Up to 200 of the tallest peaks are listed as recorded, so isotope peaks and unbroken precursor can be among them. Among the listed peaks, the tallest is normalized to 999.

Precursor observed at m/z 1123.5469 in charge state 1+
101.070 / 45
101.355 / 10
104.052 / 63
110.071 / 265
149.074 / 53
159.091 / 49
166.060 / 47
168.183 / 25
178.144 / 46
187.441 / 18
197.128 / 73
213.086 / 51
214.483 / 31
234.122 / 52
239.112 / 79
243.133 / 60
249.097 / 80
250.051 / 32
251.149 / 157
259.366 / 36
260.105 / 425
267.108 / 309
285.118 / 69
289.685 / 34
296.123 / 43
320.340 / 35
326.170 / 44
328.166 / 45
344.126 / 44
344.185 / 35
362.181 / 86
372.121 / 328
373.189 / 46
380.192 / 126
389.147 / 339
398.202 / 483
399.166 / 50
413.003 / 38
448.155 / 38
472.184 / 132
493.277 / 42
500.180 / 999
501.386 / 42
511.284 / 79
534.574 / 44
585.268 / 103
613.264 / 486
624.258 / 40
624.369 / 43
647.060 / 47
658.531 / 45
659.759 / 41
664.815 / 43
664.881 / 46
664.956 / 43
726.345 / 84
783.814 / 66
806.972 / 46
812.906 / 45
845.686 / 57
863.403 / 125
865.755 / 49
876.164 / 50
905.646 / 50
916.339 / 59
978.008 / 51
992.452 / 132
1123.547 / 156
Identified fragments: 500.18 = b4, 613.26 = b5, 398.20 = y3, 260.11 = internal-MQ, 389.15 = internal-EMQ, 372.12 = b3, 267.11 = internal-HE, 110.07 = imm(H), 251.15 = internal-IH, 1123.55 = prec, 472.18 = a4, 992.45 = b8, 380.19 = y3-H2O, 863.40 = b7, 585.27 = a5, 726.35 = b6, 249.10 = internal-HE-H2O, 239.11 = internal-HE-CO, 511.28 = y4, 104.05 = imm(M), 243.13 = y2-H2O, 213.09 = a2, 373.19 = internal-MQL, 101.07 = imm(Q), 344.13 = a3, 624.37 = y5, 493.28 = y4-H2O
Shortlist: {"[Gln->pyro-Glu]-QEMQLIHEI": 0.99}
Calculated mass: 1122.5379 Da; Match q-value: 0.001; Protein's organism: Homo sapiens; Residues the ladder does not order: Q1-M3

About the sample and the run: Sample species: Homo sapiens. Sample details: strain: C8166; material: T cell line cells; treatment: HIV-1 IIIB infection; extract: HLA class I-bound peptides (W6/32 immunoprecipitation). There was no protease digestion in this experiment. Instrument used: Orbitrap Fusion Lumos.